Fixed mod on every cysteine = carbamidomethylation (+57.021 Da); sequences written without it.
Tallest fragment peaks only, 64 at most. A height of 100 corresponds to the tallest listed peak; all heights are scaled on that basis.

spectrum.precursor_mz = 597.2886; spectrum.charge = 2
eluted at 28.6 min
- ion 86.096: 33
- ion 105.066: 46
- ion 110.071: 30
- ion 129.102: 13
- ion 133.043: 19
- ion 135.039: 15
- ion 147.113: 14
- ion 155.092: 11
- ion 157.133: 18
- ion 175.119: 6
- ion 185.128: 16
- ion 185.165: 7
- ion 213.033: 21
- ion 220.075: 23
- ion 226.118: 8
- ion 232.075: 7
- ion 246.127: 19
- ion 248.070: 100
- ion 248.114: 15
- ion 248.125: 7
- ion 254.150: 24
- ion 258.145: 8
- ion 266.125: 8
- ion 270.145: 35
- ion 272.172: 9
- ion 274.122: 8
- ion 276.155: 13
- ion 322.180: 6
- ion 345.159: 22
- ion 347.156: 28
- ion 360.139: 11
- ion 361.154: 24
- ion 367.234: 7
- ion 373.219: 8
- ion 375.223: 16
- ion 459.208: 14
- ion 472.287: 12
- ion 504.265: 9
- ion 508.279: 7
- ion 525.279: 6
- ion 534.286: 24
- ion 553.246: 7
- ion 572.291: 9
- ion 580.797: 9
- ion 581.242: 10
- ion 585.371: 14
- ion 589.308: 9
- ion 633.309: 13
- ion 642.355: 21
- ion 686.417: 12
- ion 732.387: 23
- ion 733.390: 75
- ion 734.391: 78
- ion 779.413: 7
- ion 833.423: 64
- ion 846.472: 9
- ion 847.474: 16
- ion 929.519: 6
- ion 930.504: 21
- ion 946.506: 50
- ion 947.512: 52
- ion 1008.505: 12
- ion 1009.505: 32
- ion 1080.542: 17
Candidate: SCIVTEEVEK
Assignment confidence: 99%
Modified residues: only the fixed ones | Elemental formula: C49H84N12O20S | Theoretical neutral mass: 1192.5646 Da | Precursor mass error: -1.6 ppm | Cleavages seen: 7 of 9 | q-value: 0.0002 | Source protein: Acetate kinase (ackA, A0A1P8JJ29) | Species: Prevotella intermedia | Observed mass: 1192.563 Da | Order taken from the database: S1-C2, V4-T5
Explained peaks:
248.070: b2
833.423: y7
947.512: y8 M+1
946.506: y8
86.096: imm L/I
361.154: b3
220.075: a2
133.043: imm C(cam)
375.223: y3
459.208: int. VTEE
147.113: y1
633.309: y5
129.102: y1-18
276.155: y2
360.139: int. TEE
504.265: y4
258.145: y2-18

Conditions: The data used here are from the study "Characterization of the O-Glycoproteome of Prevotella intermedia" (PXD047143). The sample was obtained from Prevotella intermedia ATCC 25611 = DSM 20706. Sample conditions: strain: ATCC 25611. Digestion protease: trypsin. Measured on Orbitrap Fusion Lumos.